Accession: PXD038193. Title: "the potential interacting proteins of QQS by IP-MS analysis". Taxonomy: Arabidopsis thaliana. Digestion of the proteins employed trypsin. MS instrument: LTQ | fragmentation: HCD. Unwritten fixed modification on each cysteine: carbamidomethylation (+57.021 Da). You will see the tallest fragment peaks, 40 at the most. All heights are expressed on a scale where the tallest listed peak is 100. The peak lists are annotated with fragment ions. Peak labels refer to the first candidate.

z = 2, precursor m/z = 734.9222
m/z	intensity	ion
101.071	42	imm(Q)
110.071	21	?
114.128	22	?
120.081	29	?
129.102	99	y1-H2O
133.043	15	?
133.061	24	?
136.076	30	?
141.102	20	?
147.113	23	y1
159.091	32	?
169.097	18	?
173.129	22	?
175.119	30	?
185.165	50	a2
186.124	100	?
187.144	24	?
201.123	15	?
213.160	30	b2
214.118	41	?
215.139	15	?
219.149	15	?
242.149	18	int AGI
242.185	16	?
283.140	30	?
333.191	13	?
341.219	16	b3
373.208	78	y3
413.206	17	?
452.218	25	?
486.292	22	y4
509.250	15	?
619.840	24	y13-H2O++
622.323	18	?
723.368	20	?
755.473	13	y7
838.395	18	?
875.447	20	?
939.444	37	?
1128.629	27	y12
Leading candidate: VLQGSGTAGIVLPEK (90%)
Modified residues: none | Theoretical neutral mass: 1467.8297 Da | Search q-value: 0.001 | Specificity: one end was not made by the enzyme | Residues whose order the peaks leave open: V1-L2, G4-A8, G9-V11, P13-E14